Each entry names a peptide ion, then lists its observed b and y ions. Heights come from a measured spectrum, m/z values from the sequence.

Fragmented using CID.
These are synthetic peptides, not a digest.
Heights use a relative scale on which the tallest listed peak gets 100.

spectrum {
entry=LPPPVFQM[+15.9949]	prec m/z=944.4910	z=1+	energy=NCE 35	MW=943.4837
peak peak_mz Relative annotation
1 294.112 2 y2
2 441.180 4 y3
3 504.318 9 b5
4 637.301 5 y5
5 651.386 16 b6
6 734.354 100 y6
7 779.445 28 b7
8 831.407 32 y7
}

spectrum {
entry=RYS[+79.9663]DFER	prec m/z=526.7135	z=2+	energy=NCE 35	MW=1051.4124
peak peak_mz Relative annotation
1 175.119 25 y1
2 283.632 4 y4++
3 301.602 5 b4++
4 304.162 9 y2
5 320.172 28 b2
6 367.131 2 y5++
7 375.136 2 b5++
8 439.658 7 b6++
9 448.663 8 y6++
10 451.230 100 y3
11 487.170 32 b3
12 566.257 33 y4
13 602.197 40 b4
14 733.255 13 y5
15 749.265 7 b5
16 878.308 16 b6
17 896.319 5 y6
}

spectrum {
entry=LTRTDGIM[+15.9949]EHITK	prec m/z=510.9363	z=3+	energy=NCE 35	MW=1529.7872
peak peak_mz Relative annotation
1 147.113 2 y1
2 186.124 6 b3++
3 215.139 2 b2
4 248.160 25 y2
5 249.655 11 y4++
6 294.161 1 b5++
7 314.177 3 y5++
8 322.672 3 b6++
9 361.245 21 y3
10 371.240 7 b3
11 379.214 14 b7++
12 387.694 63 y6++
13 444.236 16 y7++
14 452.731 11 b8++
15 472.747 100 y8++
16 498.303 25 y4
17 517.253 2 b9++
18 580.784 4 y10++
19 585.782 70 b10++
20 587.315 74 b5
21 627.346 59 y5
22 642.324 65 b11++
23 644.336 78 b6
24 658.835 20 y11++
25 692.848 51 b12++
26 709.359 38 y12++
27 757.420 57 b7
28 774.381 77 y6
29 887.466 1 y7
30 904.456 4 b8
31 944.487 1 y8
32 1033.498 5 b9
33 1170.557 1 b10
}

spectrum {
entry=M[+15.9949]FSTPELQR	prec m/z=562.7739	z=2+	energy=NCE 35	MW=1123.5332
peak peak_mz Relative annotation
1 175.119 3 y1
2 295.111 54 b2
3 303.178 8 y2
4 321.682 4 y5++
5 382.143 15 b3
6 415.722 1 y7++
7 416.262 8 y3
8 483.191 15 b4
9 545.304 47 y4
10 642.357 100 y5
11 709.286 2 b6
12 743.405 47 y6
13 822.370 2 b7
14 830.437 75 y7
15 950.429 3 b8
16 977.505 4 y8
}

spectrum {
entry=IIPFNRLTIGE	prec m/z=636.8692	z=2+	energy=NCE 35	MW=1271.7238
peak peak_mz Relative annotation
1 227.175 2 b2
2 523.785 100 y9++
3 534.832 2 b9++
4 563.343 7 b10++
5 580.327 2 y10++
6 585.340 1 b5
7 955.572 1 b8
8 1046.563 11 y9
9 1068.656 1 b9
}

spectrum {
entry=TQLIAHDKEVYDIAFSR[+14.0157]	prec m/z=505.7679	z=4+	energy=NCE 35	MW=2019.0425
peak peak_mz Relative annotation
1 189.135 2 y1
2 212.121 8 y3++
3 230.114 10 b2
4 247.640 16 y4++
5 276.167 20 y2
6 304.182 5 y5++
7 343.198 2 b3
8 423.235 90 y3
9 433.563 4 b11+++
10 443.227 1 y7++
11 456.282 5 b4
12 471.905 35 b12+++
13 494.272 83 y4
14 498.584 1 y12+++
15 509.600 1 b13+++
16 518.775 2 b9++
17 522.263 2 y13+++
18 527.319 11 b5
19 533.279 74 b14+++
20 559.958 3 y14+++
21 568.309 3 b10++
22 582.302 1 b15+++
23 597.653 57 y15+++
24 607.356 6 y5
25 611.312 2 b16+++
26 621.330 1 y10++
27 640.339 5 y16+++
28 649.841 12 b11++
29 678.843 2 y11++
30 707.354 100 b12++
31 722.383 2 y6
32 763.896 69 b13++
33 799.415 23 b14++
}

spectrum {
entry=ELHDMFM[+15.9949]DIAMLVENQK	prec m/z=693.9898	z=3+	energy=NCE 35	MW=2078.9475
peak peak_mz Relative annotation
1 243.134 3 b2
2 275.171 3 y2
3 365.708 3 y6++
4 380.193 1 b3
5 389.214 49 y3
6 431.229 6 y7++
7 460.686 3 b7++
8 466.747 3 y8++
9 495.220 2 b4
10 518.257 54 y4
11 523.289 2 y9++
12 574.741 18 b9++
13 580.803 4 y10++
14 610.260 36 b10++
15 617.325 77 y5
16 626.260 2 b5
17 654.320 2 y11++
18 675.780 100 b11++
19 727.855 3 y12++
20 730.409 34 y6
21 732.322 99 b12++
22 773.329 8 b6
23 781.856 79 b13++
24 793.375 2 y13++
25 846.378 81 b14++
26 850.888 1 y14++
27 861.450 21 y7
28 903.399 11 b15++
29 919.418 5 y15++
30 920.364 3 b7
31 932.487 11 y8
32 967.428 14 b16++
33 975.960 1 y16++
34 1035.391 7 b8
35 1148.475 4 b9
36 1219.512 12 b10
37 1350.553 5 b11
}

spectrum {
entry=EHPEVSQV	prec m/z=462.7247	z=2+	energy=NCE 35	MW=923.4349
peak peak_mz Relative annotation
1 246.145 10 y2
2 247.106 1 b4++
3 267.109 10 b2
4 296.640 1 b5++
5 333.177 33 y3
6 340.156 9 b6++
7 364.162 2 b3
8 398.203 4 y7++
9 404.185 100 b7++
10 432.245 5 y4
11 493.204 4 b4
12 592.273 64 b5
13 658.341 13 y6
14 679.305 25 b6
15 807.363 99 b7
}

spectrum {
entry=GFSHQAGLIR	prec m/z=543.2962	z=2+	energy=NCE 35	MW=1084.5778
peak peak_mz Relative annotation
1 175.119 12 y1
2 205.097 5 b2
3 288.203 8 y2
4 292.129 4 b3
5 329.206 2 y6++
6 343.156 2 b7++
7 397.735 75 y7++
8 399.698 3 b8++
9 401.287 19 y3
10 429.188 19 b4
11 441.251 74 y8++
12 456.240 5 b9++
13 458.309 45 y4
14 514.785 25 y9++
15 529.346 92 y5
16 557.247 23 b5
17 628.284 24 b6
18 657.404 100 y6
19 685.305 8 b7
20 794.463 22 y7
21 798.389 11 b8
22 881.495 18 y8
23 911.473 18 b9
}

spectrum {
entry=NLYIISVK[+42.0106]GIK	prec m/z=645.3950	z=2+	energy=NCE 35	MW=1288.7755
peak peak_mz Relative annotation
1 228.134 6 b2
2 260.197 4 y2
3 293.700 5 y5++
4 317.218 12 y3
5 391.198 26 b3
6 487.324 13 y4
7 504.282 24 b4
8 515.800 2 b9++
9 531.832 7 y9++
10 572.342 3 b10++
11 586.392 9 y5
12 588.374 5 y10++
13 617.366 100 b5
14 673.424 27 y6
15 704.398 5 b6
16 786.508 33 y7
17 803.466 3 b7
18 899.592 28 y8
19 973.572 12 b8
20 1030.593 5 b9
21 1062.656 27 y9
22 1143.677 34 b10
}

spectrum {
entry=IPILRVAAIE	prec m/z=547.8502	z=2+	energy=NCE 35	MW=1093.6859
peak peak_mz Relative annotation
1 211.144 7 b2
2 261.145 13 y2
3 324.228 4 b3
4 332.182 10 y3
5 382.263 4 b7++
6 403.219 6 y4
7 417.782 32 b8++
8 437.312 3 b4
9 442.782 5 y8++
10 474.324 54 b9++
11 491.308 100 y9++
12 502.287 10 y5
13 593.413 7 b5
14 658.388 10 y6
15 692.482 7 b6
16 763.519 34 b7
17 771.472 14 y7
18 834.556 58 b8
19 884.556 22 y8
20 947.640 35 b9
21 981.609 13 y9
}

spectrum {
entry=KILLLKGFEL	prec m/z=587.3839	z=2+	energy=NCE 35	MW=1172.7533
peak peak_mz Relative annotation
1 242.186 9 b2
2 261.145 6 y2
3 297.168 1 y5++
4 355.270 11 b3
5 410.252 2 y7++
6 457.315 4 b8++
7 465.234 6 y4
8 466.794 4 y8++
9 468.354 21 b4
10 521.837 55 b9++
11 523.336 5 y9++
12 581.438 13 b5
13 593.329 17 y5
14 706.413 42 y6
15 709.533 16 b6
16 766.555 4 b7
17 819.497 39 y7
18 913.623 22 b8
19 932.582 100 y8
20 1042.666 12 b9
21 1045.666 48 y9
}

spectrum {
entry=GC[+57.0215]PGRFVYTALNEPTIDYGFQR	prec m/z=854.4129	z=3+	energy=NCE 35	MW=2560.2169
peak peak_mz Relative annotation
1 254.137 1 y4++
2 303.178 2 y2
3 315.112 3 b3
4 338.155 2 b6++
5 372.134 2 b4
6 393.182 1 y6++
7 450.246 6 y3
8 469.221 2 b8++
9 500.248 1 y8++
10 507.267 15 y4
11 519.745 4 b9++
12 528.235 4 b5
13 548.775 51 y9++
14 555.263 10 b10++
15 611.805 26 b11++
16 613.296 6 y10++
17 668.827 9 b12++
18 670.331 24 y5
19 675.303 5 b6
20 726.859 10 y12++
21 733.348 100 b13++
22 762.378 10 y13++
23 774.372 12 b7
24 785.358 39 y6
25 812.902 13 y14++
26 832.398 60 b15++
27 888.941 19 b16++
28 894.434 11 y15++
29 898.442 13 y7
30 937.435 9 b8
31 946.454 14 b17++
32 999.489 10 y8
33 1017.502 6 y17++
34 1027.986 17 b18++
35 1038.483 8 b9
36 1056.496 6 b19++
37 1095.553 3 y18++
38 1096.542 99 y9
39 1109.520 9 b10
40 1124.063 3 y19++
41 1130.031 6 b20++
42 1172.590 9 y20++
43 1194.060 11 b21++
44 1222.604 13 b11
45 1225.585 11 y10
46 1336.647 6 b12
47 1339.628 14 y11
48 1452.712 3 y12
49 1465.689 22 b13
50 1562.742 5 b14
}